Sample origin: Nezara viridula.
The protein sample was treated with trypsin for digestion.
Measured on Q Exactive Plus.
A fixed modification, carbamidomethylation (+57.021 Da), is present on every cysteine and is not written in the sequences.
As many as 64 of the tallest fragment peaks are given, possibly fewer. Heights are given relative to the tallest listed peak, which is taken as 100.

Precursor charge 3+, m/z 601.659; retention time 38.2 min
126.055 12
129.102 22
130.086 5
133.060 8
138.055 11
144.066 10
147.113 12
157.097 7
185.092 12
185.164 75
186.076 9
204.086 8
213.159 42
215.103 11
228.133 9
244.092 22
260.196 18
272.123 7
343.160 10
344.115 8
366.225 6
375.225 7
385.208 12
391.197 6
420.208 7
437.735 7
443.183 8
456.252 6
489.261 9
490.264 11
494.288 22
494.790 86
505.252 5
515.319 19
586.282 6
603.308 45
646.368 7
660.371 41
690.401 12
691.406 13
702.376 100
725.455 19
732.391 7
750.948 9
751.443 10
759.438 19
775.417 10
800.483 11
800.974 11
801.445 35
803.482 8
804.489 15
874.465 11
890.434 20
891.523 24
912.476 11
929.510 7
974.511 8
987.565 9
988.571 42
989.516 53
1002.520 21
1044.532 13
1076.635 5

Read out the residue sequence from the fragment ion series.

The precursor ion (m/z 601.659, charge 3+) has a neutral mass of 1801.955 Da.

The y series goes from the C-terminus, and its starting value is water plus a proton (19.018):
y1 147.113: +128.095 = K
y2 260.196: +113.083 = L/I
y3 375.225: +115.029 = D
y4 489.261: +114.036 = N
y5 603.308: +114.047 = N
y6 702.376: +99.068 = V
y7 801.445: +99.069 = V
y8 929.510: +128.065 = Q
y9 1044.532: +115.022 = D
The whole peptide (MH+) lies 758.43 above the last y ion, matching a gap, left open

From the N-terminus, the b series, with one proton (1.007) as its origin:
b? 391.197: +390.190 = a gap, left open
b? 490.264: +99.067 = V
b? 660.371: +170.107 = a gap that may be A + V, or G + L/I (this step gives no order)
b? 759.438: +99.067 = V
b? 874.465: +115.027 = D
b? 1002.520: +128.055 = Q

These steps get as far as (390.190 Da)V(170.107 Da)VDQVVNNDLK, leaving the gaps open. Read L as L or I.

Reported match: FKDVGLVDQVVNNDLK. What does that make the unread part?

- FKD: calculated 390.190, observed 390.190
- GL: calculated 170.106, observed 170.107
The whole peptide comes to 1801.957 Da, against 1801.955 measured.

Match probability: 99%
Fragment matches: 129.102 [y1-H2O], 130.086 [y1-NH3], 147.113 [y1], 260.196 [y2], 272.123 [DVG internal], 343.160 [VDQ internal], 375.225 [y3], 385.208 [DVGL internal], 391.197 [b3], 437.735 [b8²⁺], 456.252 [y8-H2O²⁺], 489.261 [y4], 490.264 [b4], 586.282 [y5-NH3], 603.308 [y5], 660.371 [b6], 702.376 [y6], 759.438 [b7], 801.445 [y7], 874.465 [b8], 912.476 [y8-NH3], 929.510 [y8], 1002.520 [b9], 1044.532 [y9]